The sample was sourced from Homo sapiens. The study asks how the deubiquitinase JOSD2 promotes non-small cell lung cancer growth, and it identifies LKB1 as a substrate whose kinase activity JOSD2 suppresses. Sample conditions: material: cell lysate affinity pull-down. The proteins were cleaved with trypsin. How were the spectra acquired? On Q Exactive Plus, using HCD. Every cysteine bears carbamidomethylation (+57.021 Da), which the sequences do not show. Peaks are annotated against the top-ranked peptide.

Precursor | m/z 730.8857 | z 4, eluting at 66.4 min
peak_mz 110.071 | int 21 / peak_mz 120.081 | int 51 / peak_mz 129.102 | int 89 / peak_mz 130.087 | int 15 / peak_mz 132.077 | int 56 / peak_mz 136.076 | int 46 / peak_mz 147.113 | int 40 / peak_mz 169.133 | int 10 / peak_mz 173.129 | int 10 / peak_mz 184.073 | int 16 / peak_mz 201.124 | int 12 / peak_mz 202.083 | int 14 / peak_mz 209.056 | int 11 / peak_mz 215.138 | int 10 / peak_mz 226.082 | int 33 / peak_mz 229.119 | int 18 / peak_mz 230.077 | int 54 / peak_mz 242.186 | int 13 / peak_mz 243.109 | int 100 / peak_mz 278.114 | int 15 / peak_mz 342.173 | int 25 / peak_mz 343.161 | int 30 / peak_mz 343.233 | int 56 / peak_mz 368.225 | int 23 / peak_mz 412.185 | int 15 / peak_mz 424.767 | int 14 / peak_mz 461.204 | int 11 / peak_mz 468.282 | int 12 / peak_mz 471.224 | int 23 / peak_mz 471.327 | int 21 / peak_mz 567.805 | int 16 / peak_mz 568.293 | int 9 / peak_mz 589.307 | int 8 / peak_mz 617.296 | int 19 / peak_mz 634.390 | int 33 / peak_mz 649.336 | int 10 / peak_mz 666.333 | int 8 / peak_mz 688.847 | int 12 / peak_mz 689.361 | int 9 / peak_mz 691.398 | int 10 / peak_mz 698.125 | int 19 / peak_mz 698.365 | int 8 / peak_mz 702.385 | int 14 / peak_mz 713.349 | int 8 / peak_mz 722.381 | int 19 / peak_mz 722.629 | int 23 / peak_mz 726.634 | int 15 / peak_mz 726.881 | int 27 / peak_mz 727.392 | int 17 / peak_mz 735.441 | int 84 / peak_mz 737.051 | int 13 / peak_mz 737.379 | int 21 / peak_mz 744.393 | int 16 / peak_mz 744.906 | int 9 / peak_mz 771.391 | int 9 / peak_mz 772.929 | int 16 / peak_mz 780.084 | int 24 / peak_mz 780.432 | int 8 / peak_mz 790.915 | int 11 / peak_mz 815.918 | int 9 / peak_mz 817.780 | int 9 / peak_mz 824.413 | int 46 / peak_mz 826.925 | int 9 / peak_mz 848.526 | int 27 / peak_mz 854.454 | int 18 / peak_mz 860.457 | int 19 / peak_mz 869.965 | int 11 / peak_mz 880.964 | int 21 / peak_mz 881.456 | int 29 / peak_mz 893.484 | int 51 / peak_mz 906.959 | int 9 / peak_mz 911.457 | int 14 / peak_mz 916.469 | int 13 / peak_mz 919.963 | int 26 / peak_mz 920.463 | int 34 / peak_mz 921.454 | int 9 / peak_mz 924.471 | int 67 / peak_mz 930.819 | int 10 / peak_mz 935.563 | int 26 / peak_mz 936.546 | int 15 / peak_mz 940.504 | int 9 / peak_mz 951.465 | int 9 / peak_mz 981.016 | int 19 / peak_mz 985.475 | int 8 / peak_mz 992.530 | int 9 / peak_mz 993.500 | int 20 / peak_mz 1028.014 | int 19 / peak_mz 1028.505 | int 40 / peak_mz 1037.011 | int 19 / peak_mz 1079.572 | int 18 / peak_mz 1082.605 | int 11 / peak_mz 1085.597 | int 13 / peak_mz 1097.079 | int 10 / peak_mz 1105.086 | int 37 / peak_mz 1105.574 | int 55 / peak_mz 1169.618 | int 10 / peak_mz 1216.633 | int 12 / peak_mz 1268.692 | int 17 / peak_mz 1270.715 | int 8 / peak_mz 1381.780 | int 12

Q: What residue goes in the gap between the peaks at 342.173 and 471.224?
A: The gap equals 129.051 and corresponds to glutamate (E), which has a residue mass of 129.043.

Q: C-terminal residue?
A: Lysine, K.

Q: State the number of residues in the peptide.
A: 25 residues.

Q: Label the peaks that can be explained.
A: 147.113 -> y1; 343.233 -> y3; 471.327 -> y4; 634.390 -> y5; 735.441 -> y6; 368.225 -> y6++; 848.526 -> y7; 424.767 -> y7++; 935.563 -> y8; 468.282 -> y8++; 1082.605 -> y9; 1268.692 -> y11; 1381.780 -> y12; 691.398 -> y12++; 772.929 -> y13++; 869.965 -> y15++; 1105.086 -> y19++; 737.051 -> y19+++; 860.457 -> y22+++; 893.484 -> y23+++; 243.109 -> b2; 342.173 -> b3; 471.224 -> b4; 688.847 -> b12++; 826.925 -> b14++; 919.963 -> b16++; 993.500 -> b17++; 1037.011 -> b18++; 129.102 -> y1-H2O; 130.087 -> y1-NH3; 226.082 -> b2-NH3; 921.454 -> b8-NH3; 911.457 -> b16-NH3++; 1028.014 -> b18-H2O++; 1028.505 -> b18-NH3++; 726.634 -> parent-NH3++++; 173.129 -> int. SI-CO; 201.124 -> int. SI; 215.138 -> int. IT; 229.119 -> int. VE; 242.186 -> int. IK; 110.071 -> immonium H; 120.081 -> immonium F; 136.076 -> immonium Y; 726.881 -> parent-NH3++++ M+1; 737.379 -> y19+++ M+1; 920.463 -> b16++ M+1

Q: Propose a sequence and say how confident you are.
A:
1. NQVEIKPEMIGHYLGEFSITYKPVK (99%)

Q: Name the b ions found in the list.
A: b2, b3, b4, b12, b14, b16, b17 and b18.

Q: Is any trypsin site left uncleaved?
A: Missed cleavages: none.

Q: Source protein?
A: Small ribosomal subunit protein uS19 (RPS15, P62841), residues 103 to 127.

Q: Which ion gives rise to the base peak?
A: At m/z 243.109: b2, corresponding to the first 2 residues (NQ), charge 1+.